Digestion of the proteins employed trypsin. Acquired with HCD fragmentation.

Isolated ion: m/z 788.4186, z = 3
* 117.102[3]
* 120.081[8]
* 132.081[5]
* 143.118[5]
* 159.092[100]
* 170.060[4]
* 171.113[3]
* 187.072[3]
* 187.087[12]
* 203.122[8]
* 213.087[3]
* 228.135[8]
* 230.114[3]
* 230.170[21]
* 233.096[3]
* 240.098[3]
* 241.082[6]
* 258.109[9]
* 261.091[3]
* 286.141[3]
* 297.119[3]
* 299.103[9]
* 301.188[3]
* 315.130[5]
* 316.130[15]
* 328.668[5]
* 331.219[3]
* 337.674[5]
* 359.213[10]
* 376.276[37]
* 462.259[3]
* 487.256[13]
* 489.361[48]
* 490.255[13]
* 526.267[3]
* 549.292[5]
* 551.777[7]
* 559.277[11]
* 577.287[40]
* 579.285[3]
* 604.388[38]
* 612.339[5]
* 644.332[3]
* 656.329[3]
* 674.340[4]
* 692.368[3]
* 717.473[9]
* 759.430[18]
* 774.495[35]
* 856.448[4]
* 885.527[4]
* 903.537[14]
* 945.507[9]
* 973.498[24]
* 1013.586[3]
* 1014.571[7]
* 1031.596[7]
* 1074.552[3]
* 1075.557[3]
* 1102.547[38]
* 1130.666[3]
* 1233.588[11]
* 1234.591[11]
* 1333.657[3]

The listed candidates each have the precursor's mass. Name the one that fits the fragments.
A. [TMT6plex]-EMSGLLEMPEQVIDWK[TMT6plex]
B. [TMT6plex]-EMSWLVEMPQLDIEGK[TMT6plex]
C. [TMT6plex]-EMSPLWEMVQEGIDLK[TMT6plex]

C = [TMT6plex]-EMSPLWEMVQEGIDLK[TMT6plex]. Matched b and y ion counts: 4 for A, 6 for B and 15 for C.

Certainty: 99%
Fragment ions: 143.12 GI-CO internal, 159.09 immonium W, 171.11 GI internal, 187.07 EG internal, 228.14 VQ internal, 230.11 QE-CO internal, 230.17 whole tag, 233.10 EM-CO internal, 240.10 QE-H2O internal, 258.11 QE internal, 261.09 EM internal, 286.14 GID internal, 297.12 QEG-H2O internal, 315.13 QEG internal, 316.13 WE internal, 331.22 a1, 359.21 b1, 376.28 y1, 462.26 a2, 489.36 y2, 490.26 b2, 526.27 PLWE internal, 549.29 a3, 559.28 b3-H2O, 577.29 b3, 604.39 y3, 656.33 b4-H2O, 674.34 b4, 717.47 y4, 774.50 y5, 885.53 y6-H2O, 903.54 y6, 945.51 a6, 973.50 b6, 1013.59 y7-H2O, 1014.57 y7-NH3, 1031.60 y7, 1074.55 a7, 1075.56 a7 M+1, 1102.55 b7, 1130.67 y8, 1233.59 b8, 1234.59 b8 M+1